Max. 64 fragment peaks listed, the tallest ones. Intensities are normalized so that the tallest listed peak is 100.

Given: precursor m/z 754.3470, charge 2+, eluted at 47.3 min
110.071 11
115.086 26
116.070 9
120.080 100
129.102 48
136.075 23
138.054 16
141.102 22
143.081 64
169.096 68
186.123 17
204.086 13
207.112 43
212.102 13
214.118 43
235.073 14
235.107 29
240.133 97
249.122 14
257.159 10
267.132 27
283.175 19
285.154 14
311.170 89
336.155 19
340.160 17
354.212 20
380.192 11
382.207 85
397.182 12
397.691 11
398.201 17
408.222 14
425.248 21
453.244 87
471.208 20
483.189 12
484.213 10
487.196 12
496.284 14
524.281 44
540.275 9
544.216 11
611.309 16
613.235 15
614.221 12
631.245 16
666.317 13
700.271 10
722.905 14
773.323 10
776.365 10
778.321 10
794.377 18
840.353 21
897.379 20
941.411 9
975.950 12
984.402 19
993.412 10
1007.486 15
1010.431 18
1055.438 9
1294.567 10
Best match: AAAPAAASGPNQM[Oxidation]SFT, probability 99%
Modified residues: oxidation on M13; Elemental formula: C63H98N18O23S; Monoisotopic mass: 1506.6773 Da; Precursor mass error: +1.4 ppm; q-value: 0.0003; Order not fixed by the main ion series: P10-Q12, M13-S14, F15-T16
Peak labels: 115.09 a(2), 120.08 immonium F, 141.10 internal AP-CO, 143.08 b(2), 169.10 internal AP, 186.12 a(3), 207.11 internal SF-CO, 212.10 internal PN, 214.12 b(3), 235.07 internal M[Oxidation]S, 235.11 internal SF, 240.13 internal AAP, 249.12 y(2)-H2O, 267.13 y(2), 283.18 a(4), 311.17 b(4), 336.16 y(3)-H2O, 340.16 internal PNQ, 354.21 a(5), 382.21 b(5), 397.18 internal GPNQ, 398.20 internal PAAAS, 425.25 a(6), 453.24 b(6), 483.19 y(4)-H2O, 487.20 internal PNQM[Oxidation], 496.28 a(7), 524.28 b(7), 611.31 b(8), 840.35 y(7), 897.38 y(8), 984.40 y(9), 1007.49 b(12), 1055.44 y(10), 1294.57 y(13)

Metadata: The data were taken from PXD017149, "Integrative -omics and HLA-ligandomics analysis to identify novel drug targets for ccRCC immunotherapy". Biological source: Homo sapiens. Data were acquired on peptides that had not been treated with a protease. MS/MS on LTQ Orbitrap, fragmentation by HCD.